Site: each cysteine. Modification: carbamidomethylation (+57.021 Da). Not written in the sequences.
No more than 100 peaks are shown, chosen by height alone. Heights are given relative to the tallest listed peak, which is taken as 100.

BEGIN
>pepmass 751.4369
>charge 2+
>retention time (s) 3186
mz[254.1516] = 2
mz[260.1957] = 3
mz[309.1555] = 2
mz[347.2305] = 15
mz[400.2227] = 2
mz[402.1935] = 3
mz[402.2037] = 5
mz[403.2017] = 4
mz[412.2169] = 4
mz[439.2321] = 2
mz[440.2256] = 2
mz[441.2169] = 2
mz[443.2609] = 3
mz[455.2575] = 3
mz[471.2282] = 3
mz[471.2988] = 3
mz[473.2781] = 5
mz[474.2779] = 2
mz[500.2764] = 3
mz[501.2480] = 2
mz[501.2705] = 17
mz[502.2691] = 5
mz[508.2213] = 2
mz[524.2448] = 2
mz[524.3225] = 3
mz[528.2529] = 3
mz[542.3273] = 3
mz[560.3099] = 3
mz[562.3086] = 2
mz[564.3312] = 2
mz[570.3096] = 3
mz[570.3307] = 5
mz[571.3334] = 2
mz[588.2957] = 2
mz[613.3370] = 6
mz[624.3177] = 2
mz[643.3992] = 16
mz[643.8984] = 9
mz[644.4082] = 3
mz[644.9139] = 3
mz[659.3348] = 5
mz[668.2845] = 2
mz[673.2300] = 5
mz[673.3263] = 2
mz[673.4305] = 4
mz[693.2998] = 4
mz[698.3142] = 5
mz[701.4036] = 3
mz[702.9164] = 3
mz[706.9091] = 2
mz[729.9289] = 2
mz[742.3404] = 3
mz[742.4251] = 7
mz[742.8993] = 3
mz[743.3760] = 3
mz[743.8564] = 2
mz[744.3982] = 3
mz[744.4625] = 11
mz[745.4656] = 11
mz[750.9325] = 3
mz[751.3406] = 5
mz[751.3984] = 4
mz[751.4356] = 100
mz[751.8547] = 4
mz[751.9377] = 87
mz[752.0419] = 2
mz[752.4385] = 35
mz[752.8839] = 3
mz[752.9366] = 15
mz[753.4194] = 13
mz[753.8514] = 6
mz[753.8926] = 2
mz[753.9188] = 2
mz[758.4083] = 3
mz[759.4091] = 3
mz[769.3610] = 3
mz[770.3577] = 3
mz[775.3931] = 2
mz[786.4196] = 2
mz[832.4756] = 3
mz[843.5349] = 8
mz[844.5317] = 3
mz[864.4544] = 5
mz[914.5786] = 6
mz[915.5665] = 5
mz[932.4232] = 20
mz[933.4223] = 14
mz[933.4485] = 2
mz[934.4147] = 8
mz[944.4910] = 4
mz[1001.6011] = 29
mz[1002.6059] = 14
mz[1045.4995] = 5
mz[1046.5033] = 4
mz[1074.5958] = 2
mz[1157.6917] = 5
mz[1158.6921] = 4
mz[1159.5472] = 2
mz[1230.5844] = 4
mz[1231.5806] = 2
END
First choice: TDKGVSAVANLVSLK (0.99)
Chemical formula: C65H116N18O22; Share of listed intensity explained: 60%; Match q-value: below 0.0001; Neutral mass: 1500.859 Da; Order taken from the database: T1-D2, N10-V12, L14-K15
Assignments:
precursor++ 751.4356
precursor++ isotope 751.9377
precursor++ 2nd isotope 752.4385
y10 1001.6011
b5 501.2705
y13++ 643.3992
y3 347.2305
precursor++ 3rd isotope 752.9366
y10 isotope 1002.6059
y7 744.4625
y13++ isotope 643.8984
y8 843.5349
precursor-H2O++ 742.4251
y9 914.5786
b13-NH3++ 613.3370
y12 1157.6917
b7 659.3348
b5 isotope 502.2691
y6 673.4305
y12 isotope 1158.6921
y2 260.1957
y11-NH3++ 542.3273
b4 402.1935
a6 560.3099
y8 isotope 844.5317
b8 758.4083
b6 588.2957
internal DKGV 400.2227

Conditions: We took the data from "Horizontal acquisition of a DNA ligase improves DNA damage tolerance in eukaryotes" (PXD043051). Sample source (organism): Adineta vaga. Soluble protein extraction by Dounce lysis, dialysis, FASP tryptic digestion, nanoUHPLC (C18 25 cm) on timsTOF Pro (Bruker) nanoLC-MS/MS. The sample: material: whole animal soluble protein extract. The peptides come from proteins digested with trypsin. Data acquired on timsTOF Pro.